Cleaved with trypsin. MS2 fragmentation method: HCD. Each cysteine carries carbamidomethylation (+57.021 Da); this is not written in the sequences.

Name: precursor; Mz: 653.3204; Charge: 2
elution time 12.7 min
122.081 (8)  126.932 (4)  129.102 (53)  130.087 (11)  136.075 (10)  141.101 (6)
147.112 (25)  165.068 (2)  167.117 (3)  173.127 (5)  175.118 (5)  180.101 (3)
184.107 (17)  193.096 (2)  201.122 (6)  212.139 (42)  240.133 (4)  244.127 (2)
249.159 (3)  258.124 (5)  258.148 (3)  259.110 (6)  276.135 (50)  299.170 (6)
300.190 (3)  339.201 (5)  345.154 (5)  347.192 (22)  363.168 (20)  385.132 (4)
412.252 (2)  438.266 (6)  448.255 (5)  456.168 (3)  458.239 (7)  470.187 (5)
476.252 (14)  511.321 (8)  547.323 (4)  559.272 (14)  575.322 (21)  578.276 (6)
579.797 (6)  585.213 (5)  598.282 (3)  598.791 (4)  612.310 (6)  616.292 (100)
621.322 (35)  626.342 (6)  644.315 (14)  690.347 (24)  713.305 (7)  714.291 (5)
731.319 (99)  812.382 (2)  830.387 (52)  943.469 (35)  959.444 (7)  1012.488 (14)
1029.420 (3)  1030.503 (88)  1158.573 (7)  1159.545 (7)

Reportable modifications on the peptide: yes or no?
Affirmative: oxidation on M1 and deamidation on N6.

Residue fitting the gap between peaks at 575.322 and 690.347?
The residue matching the gap of 115.025 is asparagine (N) with deamidation, residue mass 115.027.

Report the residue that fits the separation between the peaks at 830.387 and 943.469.
Gap: 113.082 | Match: leucine or isoleucine (L/I) | Residue mass: 113.084

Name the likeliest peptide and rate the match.
M[Oxidation]KSLVN[Deamidated]GPDAEK 99%

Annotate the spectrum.
  129.10 y(1)-H2O
  130.09 y(1)-NH3
  147.11 y(1)
  173.13 internal SL-CO
  201.12 internal SL
  212.14 b(2)-CH4SO
  258.12 b(2)-H2O
  258.15 y(2)-H2O
  259.11 b(2)-NH3
  276.14 b(2)
  299.17 b(3)-CH4SO
  300.19 internal SLV
  345.15 b(3)-H2O
  347.19 y(3)
  363.17 b(3)
  385.13 internal N[Deamidated]GPD
  412.25 b(4)-CH4SO
  448.26 a(4)
  458.24 b(4)-H2O
  476.25 b(4)
  511.32 b(5)-CH4SO
  547.32 a(5)
  559.27 y(5)
  575.32 b(5)
  579.80 y(11)++
  598.28 y(6)-H2O
  616.29 y(6)
  621.32 precursor-CH4SO++
  644.32 precursor-H2O++
  690.35 b(6)
  713.31 y(7)-H2O
  714.29 y(7)-NH3
  731.32 y(7)
  812.38 y(8)-H2O
  830.39 y(8)
  943.47 y(9)
  959.44 b(9)
  1012.49 b(10)-H2O